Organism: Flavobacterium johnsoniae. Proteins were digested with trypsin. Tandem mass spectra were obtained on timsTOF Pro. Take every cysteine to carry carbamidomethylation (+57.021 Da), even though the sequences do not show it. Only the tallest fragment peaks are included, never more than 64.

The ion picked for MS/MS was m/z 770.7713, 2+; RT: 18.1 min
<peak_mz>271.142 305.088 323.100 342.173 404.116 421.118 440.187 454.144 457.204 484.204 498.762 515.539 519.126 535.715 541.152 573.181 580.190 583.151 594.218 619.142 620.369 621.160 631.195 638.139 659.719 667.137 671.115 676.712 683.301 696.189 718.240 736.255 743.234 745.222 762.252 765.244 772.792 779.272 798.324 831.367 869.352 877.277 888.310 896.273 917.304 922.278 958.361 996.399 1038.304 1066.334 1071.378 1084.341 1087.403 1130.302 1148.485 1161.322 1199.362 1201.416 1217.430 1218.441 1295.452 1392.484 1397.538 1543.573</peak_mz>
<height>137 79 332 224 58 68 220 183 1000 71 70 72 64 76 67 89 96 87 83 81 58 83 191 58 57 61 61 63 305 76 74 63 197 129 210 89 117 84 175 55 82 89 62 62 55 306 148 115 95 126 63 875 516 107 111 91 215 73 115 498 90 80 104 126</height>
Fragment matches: 323.100 [y3 +CGS], 454.144 [y4 +M], 1084.341 [y9], 1199.362 [y10 +D], 271.142 [b3 +AQA], 342.173 [b4 +A], 457.204 [b5 +D], 683.301 [b7 +PE], 798.324 [b8 +D], 958.361 [b9 +C], 1087.403 [b10 +E], 1218.441 [b11 +M], 305.088 [y3-H2O], 1066.334 [y9-H2O], 1201.416 [b11-NH3], 762.252 [parent-NH3 2+]
Sequences that fit:
1. AQAADPEDCEMCGS (prob. 99%)
Modified residues: only the fixed ones; Calculated monoisotopic mass: 1539.5276 Da; Mass error: +0.3 ppm; Cleavages seen: 8 of 13; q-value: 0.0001; Precursor neutral mass: 1539.528 Da